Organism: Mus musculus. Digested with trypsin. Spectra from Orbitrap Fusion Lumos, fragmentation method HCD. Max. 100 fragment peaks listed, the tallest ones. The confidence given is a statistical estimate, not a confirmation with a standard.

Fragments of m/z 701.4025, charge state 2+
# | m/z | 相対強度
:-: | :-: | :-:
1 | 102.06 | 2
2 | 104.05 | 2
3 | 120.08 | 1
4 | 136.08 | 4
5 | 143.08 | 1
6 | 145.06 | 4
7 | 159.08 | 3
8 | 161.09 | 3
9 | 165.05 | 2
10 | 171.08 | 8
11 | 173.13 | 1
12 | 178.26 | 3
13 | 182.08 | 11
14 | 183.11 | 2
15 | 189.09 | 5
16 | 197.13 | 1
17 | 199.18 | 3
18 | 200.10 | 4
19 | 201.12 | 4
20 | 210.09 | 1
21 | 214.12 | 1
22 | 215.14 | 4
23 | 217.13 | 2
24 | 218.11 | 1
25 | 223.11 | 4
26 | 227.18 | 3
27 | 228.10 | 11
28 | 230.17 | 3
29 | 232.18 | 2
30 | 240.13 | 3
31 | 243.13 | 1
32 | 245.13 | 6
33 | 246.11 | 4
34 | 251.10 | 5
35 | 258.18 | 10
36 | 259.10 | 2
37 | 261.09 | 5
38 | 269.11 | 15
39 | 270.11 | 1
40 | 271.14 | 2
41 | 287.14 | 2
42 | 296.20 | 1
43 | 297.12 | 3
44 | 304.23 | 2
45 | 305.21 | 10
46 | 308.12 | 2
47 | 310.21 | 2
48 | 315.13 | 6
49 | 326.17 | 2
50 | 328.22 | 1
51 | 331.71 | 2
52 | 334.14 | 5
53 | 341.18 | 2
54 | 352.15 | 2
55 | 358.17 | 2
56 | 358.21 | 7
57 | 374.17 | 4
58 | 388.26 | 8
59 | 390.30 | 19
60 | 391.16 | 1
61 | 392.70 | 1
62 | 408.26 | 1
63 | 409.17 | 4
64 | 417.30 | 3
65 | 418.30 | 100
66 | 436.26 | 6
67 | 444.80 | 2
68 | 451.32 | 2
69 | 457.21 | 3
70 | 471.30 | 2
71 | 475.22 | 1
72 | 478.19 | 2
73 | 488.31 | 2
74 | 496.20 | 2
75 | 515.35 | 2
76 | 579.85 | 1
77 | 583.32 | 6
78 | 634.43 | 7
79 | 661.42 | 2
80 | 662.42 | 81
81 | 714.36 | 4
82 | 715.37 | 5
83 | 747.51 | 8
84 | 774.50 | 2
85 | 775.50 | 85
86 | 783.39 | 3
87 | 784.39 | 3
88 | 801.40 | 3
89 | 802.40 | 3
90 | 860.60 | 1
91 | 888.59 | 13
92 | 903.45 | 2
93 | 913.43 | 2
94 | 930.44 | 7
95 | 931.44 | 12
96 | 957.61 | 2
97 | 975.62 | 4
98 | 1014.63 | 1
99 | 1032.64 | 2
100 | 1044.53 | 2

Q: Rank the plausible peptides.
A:
  (tmtpro)-IPFLLSGTSY | firm, 99%

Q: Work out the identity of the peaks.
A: 182.08 = y1, 269.11 = y2, 418.30 = b1, 515.35 = b2, 662.42 = b3, 775.50 = b4, 888.59 = b5, 975.62 = b6, 1032.64 = b7, 251.10 = y2-H2O, 352.15 = y3-H2O, 409.17 = y4-H2O, 496.20 = y5-H2O, 957.61 = b6-H2O, 1014.63 = b7-H2O, 390.30 = a1, 634.43 = a3, 747.51 = a4, 860.60 = a5, 145.06 = internal-SG, 159.08 = internal-GT, 161.09 = internal-TS-CO, 171.08 = internal-TS-H2O, 173.13 = internal-LS-CO, 183.11 = internal-LS-H2O, 189.09 = internal-TS, 199.18 = internal-LL-CO, 201.12 = internal-LS, 217.13 = internal-PF-CO, 227.18 = internal-LL, 228.10 = internal-SGT-H2O, 245.13 = internal-PF, 246.11 = internal-SGT, 358.21 = internal-PFL, 471.30 = internal-PFLL, 120.08 = immonium F, 136.08 = immonium Y, 305.21 = whole tag

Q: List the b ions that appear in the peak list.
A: b1, b2, b3, b4, b5, b6 and b7.